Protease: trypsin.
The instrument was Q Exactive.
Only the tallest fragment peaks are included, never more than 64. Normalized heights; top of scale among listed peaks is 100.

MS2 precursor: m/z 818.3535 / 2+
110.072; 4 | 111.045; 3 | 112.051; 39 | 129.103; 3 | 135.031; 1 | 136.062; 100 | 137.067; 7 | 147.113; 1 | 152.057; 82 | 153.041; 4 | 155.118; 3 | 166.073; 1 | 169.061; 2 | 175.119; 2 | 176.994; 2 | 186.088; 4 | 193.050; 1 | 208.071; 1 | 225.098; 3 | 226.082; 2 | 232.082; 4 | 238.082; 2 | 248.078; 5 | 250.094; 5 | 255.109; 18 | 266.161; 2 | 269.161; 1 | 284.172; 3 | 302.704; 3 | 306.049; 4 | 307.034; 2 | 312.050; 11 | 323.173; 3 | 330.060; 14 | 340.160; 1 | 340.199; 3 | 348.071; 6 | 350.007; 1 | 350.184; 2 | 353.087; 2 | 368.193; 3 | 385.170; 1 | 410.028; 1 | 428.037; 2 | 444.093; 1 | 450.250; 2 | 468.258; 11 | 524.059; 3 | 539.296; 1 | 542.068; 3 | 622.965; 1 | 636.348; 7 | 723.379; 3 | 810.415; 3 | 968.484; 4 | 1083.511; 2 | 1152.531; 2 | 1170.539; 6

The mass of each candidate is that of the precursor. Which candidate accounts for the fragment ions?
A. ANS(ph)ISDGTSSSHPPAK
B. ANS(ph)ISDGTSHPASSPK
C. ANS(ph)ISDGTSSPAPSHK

Answer: C (ANS(ph)ISDGTSSPAPSHK). The number of matched b and y ions is 9 for A, 8 for B and 12 for C.

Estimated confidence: near certain, 99%
Fragment assignments:
mz,ion
110.07,Imm-H
129.10,y1-H2O
147.11,y1
169.06,b2-NH3
186.09,b2
255.11,b3-H3PO4
266.16,y2-H2O
284.17,y2
353.09,b3
368.19,b4-H3PO4
450.25,y4-H2O
468.26,y4
539.30,y5
636.35,y6
723.38,y7
810.42,y8
968.48,y10
1083.51,y11
1152.53,y12-H2O
1170.54,y12